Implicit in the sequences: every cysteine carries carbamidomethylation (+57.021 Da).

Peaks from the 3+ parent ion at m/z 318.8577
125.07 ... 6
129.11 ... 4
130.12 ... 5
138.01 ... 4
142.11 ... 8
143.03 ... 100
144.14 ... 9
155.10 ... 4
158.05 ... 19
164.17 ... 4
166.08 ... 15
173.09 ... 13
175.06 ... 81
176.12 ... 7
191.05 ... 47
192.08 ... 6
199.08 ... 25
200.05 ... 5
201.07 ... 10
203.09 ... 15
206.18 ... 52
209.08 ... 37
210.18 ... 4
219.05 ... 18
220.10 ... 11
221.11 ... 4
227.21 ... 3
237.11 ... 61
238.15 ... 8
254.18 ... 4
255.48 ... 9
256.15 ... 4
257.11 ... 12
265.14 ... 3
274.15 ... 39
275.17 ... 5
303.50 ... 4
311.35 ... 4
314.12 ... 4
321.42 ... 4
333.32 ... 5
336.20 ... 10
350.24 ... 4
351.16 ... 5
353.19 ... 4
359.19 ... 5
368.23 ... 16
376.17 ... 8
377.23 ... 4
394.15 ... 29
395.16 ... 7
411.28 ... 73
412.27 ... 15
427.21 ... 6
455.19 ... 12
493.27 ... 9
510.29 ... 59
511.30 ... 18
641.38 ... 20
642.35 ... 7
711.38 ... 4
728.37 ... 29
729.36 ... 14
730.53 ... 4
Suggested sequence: LLSMVHVR
Est. probability: 0.99
Modified residues: none; Molecular formula: C42H75N13O10S; Theoretical neutral mass: 953.5481 Da; Error: +3.4 ppm; Share of listed intensity explained: 50%; Bonds covered: 6 of 7; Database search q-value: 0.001; Observed mass: 953.551 Da; Order not fixed by the main ion series: none
What each peak is:
ion	m/z
y1-NH3+	158.05
y1+	175.06
a2+	199.08
y3++	206.18
b2+	227.21
y2-NH3+	257.11
y2+	274.15
b3+	314.12
y3-NH3+	394.15
y3-NH3+ M+1	395.16
y3+	411.28
y3+ M+1	412.27
b4-H2O+	427.21
y4-NH3+	493.27
y4+	510.29
y4+ M+1	511.30
y5+	641.38
y5+ M+1	642.35
y6-NH3+	711.38
y6+	728.37
y6+ M+1	729.36

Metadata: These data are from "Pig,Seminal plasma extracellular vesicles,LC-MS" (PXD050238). Sample organism: Sus scrofa domesticus. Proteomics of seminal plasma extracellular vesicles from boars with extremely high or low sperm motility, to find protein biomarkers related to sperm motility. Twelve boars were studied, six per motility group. Recorded for this sample: strain: Yorkshire; material: seminal plasma extracellular vesicles; extract: ultracentrifugation-isolated vesicles, urea lysis, FASP trypsin digest. Enzymatic digestion was performed using trypsin. Spectra were recorded on Orbitrap Fusion using HCD fragmentation. Fragment tolerance: 0.5 m/z.